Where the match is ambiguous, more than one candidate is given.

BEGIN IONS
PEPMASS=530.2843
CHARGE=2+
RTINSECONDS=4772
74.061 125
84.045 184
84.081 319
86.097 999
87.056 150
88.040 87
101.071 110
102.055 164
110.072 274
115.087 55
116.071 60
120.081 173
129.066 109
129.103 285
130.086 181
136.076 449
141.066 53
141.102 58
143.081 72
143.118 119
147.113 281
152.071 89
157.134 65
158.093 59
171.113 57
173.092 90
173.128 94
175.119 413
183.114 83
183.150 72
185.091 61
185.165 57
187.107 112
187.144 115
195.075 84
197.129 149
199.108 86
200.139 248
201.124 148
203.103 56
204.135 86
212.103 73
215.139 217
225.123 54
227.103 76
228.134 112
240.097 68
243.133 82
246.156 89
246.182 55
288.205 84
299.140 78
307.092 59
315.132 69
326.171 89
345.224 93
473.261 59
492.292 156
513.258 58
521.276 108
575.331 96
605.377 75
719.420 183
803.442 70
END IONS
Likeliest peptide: NPENLFVAR
Assignment confidence: 99%
Calculated mass: 1058.5509 Da; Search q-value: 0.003; Protein: Sop-2-related protein 3 (sor-3, Q11193); Observed mass: 1058.554 Da; Residues whose order the peaks leave open: none
Peak identities:
mz,ion
175.119,y1+
246.156,y2+
345.224,y3+
492.292,y4+
605.377,y5+
719.420,y6+
473.261,y8++
212.103,b2+
158.093,y1-NH3+
195.075,b2-NH3+
87.056,a1+
521.276,prec-H2O++
84.045,Imm-E-H2O
86.097,Imm-L/I
102.055,Imm-E
120.081,Imm-F

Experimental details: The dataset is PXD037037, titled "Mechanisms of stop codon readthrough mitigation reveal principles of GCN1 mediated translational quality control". Species in the dataset: Caenorhabditis elegans and Homo sapiens. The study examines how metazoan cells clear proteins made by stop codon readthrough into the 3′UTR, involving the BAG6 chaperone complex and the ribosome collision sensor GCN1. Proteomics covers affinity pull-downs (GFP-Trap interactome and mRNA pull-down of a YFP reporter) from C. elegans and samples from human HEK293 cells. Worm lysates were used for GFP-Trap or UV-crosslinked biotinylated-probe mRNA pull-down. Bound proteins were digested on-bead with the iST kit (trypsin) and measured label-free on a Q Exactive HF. Digestion enzyme: trypsin. Fragment spectra were generated by HCD and measured on Q Exactive HF.